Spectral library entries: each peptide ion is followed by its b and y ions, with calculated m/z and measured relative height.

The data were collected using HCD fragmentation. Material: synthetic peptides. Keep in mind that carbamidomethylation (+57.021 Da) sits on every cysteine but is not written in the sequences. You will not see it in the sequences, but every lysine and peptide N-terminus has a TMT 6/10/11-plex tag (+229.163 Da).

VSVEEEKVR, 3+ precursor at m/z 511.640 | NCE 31
175.1190 100 [y1]
274.1874 6 [y2]
316.2263 45 [y3^2+]
329.2386 23 [b1]
380.7476 70 [y4^2+]
416.2707 23 [b2]
445.2689 89 [y5^2+]
509.7902 9 [y6^2+]
515.3391 39 [b3]
559.3243 6 [y7^2+]
602.8404 47 [y8^2+]
630.3660 62 [b7^2+]
644.3817 58 [b4]
679.9002 50 [b8^2+]
773.4243 26 [b5]
902.4669 9 [b6]

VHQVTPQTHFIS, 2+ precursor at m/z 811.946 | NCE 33
110.0706 72 [Imm-H]
329.2386 29 [b1]
446.2661 4 [b6^2+]
466.2975 23 [b2]
503.2613 16 [y4]
510.2954 21 [b7^2+]
560.8193 28 [b8^2+]
594.3561 35 [b3]
604.3090 6 [y5]
629.3487 92 [b9^2+]
647.8306 2 [y11^2+]
693.4245 48 [b4]
702.8829 67 [b10^2+]
759.4249 28 [b11^2+]
794.4722 100 [b5]
829.4203 13 [y7]
930.4680 4 [y8]
1019.5836 27 [b7]
1120.6312 30 [b8]
1257.6902 2 [b9]

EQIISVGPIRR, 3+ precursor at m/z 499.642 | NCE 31
166.1137 1 [y2^2+]
175.1190 44 [y1]
271.1821 12 [y4^2+]
299.6928 25 [y5^2+]
331.2201 5 [y2]
349.2270 12 [y6^2+]
359.2128 11 [b1]
392.7430 19 [y7^2+]
444.3041 2 [y3]
449.2851 6 [y8^2+]
487.2714 66 [b2]
505.8271 2 [y9^2+]
541.3569 20 [y4]
569.8564 13 [y10^2+]
598.3784 36 [y5]
600.3555 100 [b3]
661.9033 30 [b10^2+]
697.4468 10 [y6]
713.4395 25 [b4]
784.4788 27 [y7]
800.4716 33 [b5]
897.5629 3 [y8]
899.5400 5 [b6]
956.5614 7 [b7]
1166.6982 1 [b9]

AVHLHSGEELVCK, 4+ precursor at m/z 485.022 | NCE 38
268.6568 13 [y2^2+]
269.1710 3 [b3^2+]
301.2073 4 [b1]
311.1819 2 [b7^3+]
318.1910 2 [y3^2+]
354.1961 1 [b8^3+]
376.2757 40 [y1]
394.2425 21 [b5^2+]
397.2103 2 [b9^3+]
400.2757 18 [b2]
437.7585 13 [b6^2+]
466.2692 10 [b7^2+]
530.7905 49 [b8^2+]
536.3064 99 [y2]
595.3118 100 [b9^2+]
635.3748 12 [y3]
650.4187 21 [b4]
651.8538 17 [b10^2+]
787.4776 4 [b5]

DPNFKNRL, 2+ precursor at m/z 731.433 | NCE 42
288.2030 3 [y2]
345.1971 100 [b1]
402.2459 5 [y3]
442.2499 2 [b2]
453.7898 2 [y5^2+]
510.8112 2 [y6^2+]
530.8132 4 [b5^2+]
556.2928 6 [b3]
559.3376 85 [y7^2+]
587.8347 3 [b6^2+]
665.8853 3 [b7^2+]
703.3613 4 [b4]
759.5038 3 [y4]
906.5723 5 [y5]
1020.6152 3 [y6]
1117.6680 83 [y7]

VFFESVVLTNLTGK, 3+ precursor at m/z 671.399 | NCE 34
329.2386 4 [b1]
376.2757 18 [y1]
433.2972 76 [y2]
476.3070 5 [b2]
534.3448 100 [y3]
623.3754 6 [b3]
647.4290 25 [y4]
752.4180 11 [b4]
761.4719 18 [y5]
839.4501 33 [b5]
862.5195 12 [y6]
938.5185 60 [b6]
975.6036 4 [y7]
1037.5869 39 [b7]
1150.6710 7 [b8]
1251.7186 3 [b9]

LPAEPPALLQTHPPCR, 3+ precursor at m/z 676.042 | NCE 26
175.1190 8 [y1]
265.1312 6 [y4^2+]
333.6606 10 [y5^2+]
335.1496 1 [y2]
343.2543 35 [b1]
384.1845 3 [y6^2+]
432.2024 10 [y3]
440.3070 1 [b2]
448.2138 3 [y7^2+]
504.7558 5 [y8^2+]
511.3441 13 [b3]
529.2551 100 [y4]
561.2979 3 [y9^2+]
640.3867 97 [b4]
645.3428 5 [y11^2+]
666.3140 22 [y5]

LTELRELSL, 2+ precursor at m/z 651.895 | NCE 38
132.1019 11 [y1]
219.1339 41 [y2]
332.2180 3 [y3]
343.2543 43 [b1]
421.7685 40 [b5^2+]
444.3019 20 [b2]
461.2606 1 [y4]
486.2898 33 [b6^2+]
542.8318 24 [b7^2+]
573.3445 100 [b3]
586.3478 39 [b8^2+]
617.3617 20 [y5]
686.4286 29 [b4]
730.4457 62 [y6]
859.4883 7 [y7]
960.5360 38 [y8]
971.5723 1 [b6]
1084.6564 2 [b7]

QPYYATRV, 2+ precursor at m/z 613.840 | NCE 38
118.0863 1 [y1]
274.1874 3 [y2]
358.2288 100 [b1]
375.2350 3 [y3]
446.2722 4 [y4]
555.3007 11 [b7^2+]
609.3355 6 [y5]
618.3448 25 [b3]
772.3988 6 [y6]
781.4082 16 [b4]
852.4453 19 [b5]
869.4516 57 [y7]
953.4930 5 [b6]

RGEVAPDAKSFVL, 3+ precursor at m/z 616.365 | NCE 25
132.1019 11 [y1]
231.1703 26 [y2]
286.6713 16 [b3^2+]
336.2055 5 [b4^2+]
371.7241 37 [b5^2+]
420.2505 5 [b6^2+]
477.7639 100 [b7^2+]
513.2825 11 [b8^2+]
553.3264 21 [y8^2+]
572.3354 53 [b3]
671.4038 5 [b4]
691.9114 26 [b9^2+]
735.4275 16 [b10^2+]
742.4409 21 [b5]
808.9617 58 [b11^2+]
858.4958 16 [b12^2+]
893.5658 32 [y6]
1105.6455 11 [y8]

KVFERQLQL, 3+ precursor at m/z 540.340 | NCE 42
132.1019 35 [y1]
260.1605 18 [y2]
294.2177 58 [b1^2+]
343.7519 46 [b2^2+]
373.2445 8 [y3]
417.2861 54 [b3^2+]
481.8074 83 [b4^2+]
501.3031 2 [y4]
559.8580 100 [b5^2+]
623.8873 12 [b6^2+]
657.4042 17 [y5]
680.4293 8 [b7^2+]
686.4965 2 [b2]
744.4586 4 [b8^2+]
786.4468 7 [y6]
933.5153 14 [y7]
962.6075 5 [b4]
1032.5836 17 [y8]

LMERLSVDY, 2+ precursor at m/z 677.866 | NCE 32
182.0812 4 [y1]
297.1081 8 [y2]
343.2543 8 [b1]
380.2229 7 [b4^2+]
474.2948 5 [b2]
480.2809 5 [b6^2+]
529.8151 5 [b7^2+]
587.3286 100 [b8^2+]
603.3373 8 [b3]
752.3937 7 [y6]
759.4385 1 [b4]
881.4363 3 [y7]
1012.4768 10 [y8]
1058.6229 2 [b7]

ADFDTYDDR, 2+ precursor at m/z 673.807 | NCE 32
175.1190 47 [y1]
290.1459 100 [y2]
301.2073 8 [b1]
405.1729 2 [y3]
416.2343 26 [b2]
563.3027 5 [b3]
568.2361 2 [y4]
669.2839 39 [y5]
678.3297 48 [b4]
779.3773 14 [b5]
784.3108 2 [y6]
931.3792 17 [y7]
942.4406 6 [b6]
1046.4061 6 [y8]
1057.4675 60 [b7]
1172.4945 21 [b8]